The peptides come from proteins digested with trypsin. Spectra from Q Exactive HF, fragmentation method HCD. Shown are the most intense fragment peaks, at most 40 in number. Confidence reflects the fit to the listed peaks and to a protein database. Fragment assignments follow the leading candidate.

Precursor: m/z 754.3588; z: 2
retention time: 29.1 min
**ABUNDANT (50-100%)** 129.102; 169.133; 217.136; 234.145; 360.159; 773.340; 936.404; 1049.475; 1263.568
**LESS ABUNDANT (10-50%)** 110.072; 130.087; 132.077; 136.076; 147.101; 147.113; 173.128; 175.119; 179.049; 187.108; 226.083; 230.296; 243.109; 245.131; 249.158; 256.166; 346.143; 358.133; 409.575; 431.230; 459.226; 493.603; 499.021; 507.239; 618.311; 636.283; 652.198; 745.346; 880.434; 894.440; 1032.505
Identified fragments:
147.11,y1
234.15,y2
507.24,y5
636.28,y6
773.34,y7
936.40,y8
245.13,b2
360.16,b3
459.23,b4
129.10,y1-H2O
130.09,y1-NH3
217.14,a2
431.23,a4
745.35,precursor-H2O^2+
346.14,int. MDV
110.07,imm(H)
136.08,imm(Y)
Best candidate: IMDVLYHETGDSK
Confidence in the match: very strong
PTMs: none | Chemical formula: C65H102N16O23S | Theoretical neutral mass: 1506.7024 Da | Mass error: +0.4 ppm | Neutral mass: 1506.703 Da | Termini: one end was not made by the enzyme | Order taken from the database: I1-M2, T9-D11